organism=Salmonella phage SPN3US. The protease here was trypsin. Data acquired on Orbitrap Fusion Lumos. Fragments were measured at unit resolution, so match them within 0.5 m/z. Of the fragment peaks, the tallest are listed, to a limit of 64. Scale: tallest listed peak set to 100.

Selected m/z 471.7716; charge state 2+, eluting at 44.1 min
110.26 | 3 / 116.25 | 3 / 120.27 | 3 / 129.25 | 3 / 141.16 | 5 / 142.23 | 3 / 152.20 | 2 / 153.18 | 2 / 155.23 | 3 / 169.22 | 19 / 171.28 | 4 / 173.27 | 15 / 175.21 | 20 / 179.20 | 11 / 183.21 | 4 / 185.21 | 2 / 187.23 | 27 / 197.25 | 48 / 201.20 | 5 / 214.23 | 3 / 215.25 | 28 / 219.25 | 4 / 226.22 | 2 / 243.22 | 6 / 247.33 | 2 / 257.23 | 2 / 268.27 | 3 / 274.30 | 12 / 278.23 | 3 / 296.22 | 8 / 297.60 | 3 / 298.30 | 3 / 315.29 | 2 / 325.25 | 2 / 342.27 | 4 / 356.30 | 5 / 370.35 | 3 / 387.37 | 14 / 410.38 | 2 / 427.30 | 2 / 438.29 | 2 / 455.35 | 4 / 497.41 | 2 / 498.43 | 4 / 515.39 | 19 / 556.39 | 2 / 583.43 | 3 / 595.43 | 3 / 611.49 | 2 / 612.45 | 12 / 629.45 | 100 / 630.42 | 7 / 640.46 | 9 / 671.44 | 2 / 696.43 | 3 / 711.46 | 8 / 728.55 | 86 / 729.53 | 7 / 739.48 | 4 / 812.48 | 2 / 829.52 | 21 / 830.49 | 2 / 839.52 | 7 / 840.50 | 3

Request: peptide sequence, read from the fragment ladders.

The precursor is at m/z 471.7716, its charge is 2+, and its neutral mass is 941.529 Da.

y ions: C-terminus first, starting mass water plus a proton (19.018):
y1 175.21: +156.19 = R
y2 274.30: +99.09 = V
y3 387.37: +113.07 = L/I
y4 515.39: +128.02 = K/Q
y5 629.45: +114.06 = N
y6 728.55: +99.10 = V
y7 829.52: +100.97 = T
The gap from the last y ion to the whole peptide (MH+) is 113.02, which corresponds to a mass that would fit L/I

b series, reading in from the N-terminus, initial value a proton (1.007):
b2 215.25: +214.24 = a gap consistent with D + V, or L/I + T
b ion 556.39: +341.14 = a gap that this step does not resolve
The whole peptide (MH+ - H2O) lies 368.14 above the last b ion, matching a gap that this step does not resolve

Partial sequence: <113.02>TVN(K/Q)LVR. I and L are not distinguished.

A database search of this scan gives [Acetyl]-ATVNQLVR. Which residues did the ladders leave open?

[Acetyl]-A accounts for the 113.02 gap (calc. 113.048).
Total: 941.529 Da calculated, 941.529 Da from the precursor.

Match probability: 99%
Fragment ions:
  175.21 y1+
  187.23 a2+
  197.25 b2-H2O+
  215.25 b2+
  274.30 y2+
  296.22 b3-H2O+
  370.35 y3-NH3+
  387.37 y3+
  498.43 y4-NH3+
  515.39 y4+
  556.39 b5+
  611.49 y5-H2O+
  612.45 y5-NH3+
  629.45 y5+
  630.42 y5+ isotope
  711.46 y6-NH3+
  728.55 y6+
  729.53 y6+ isotope
  829.52 y7+
  830.49 y7+ isotope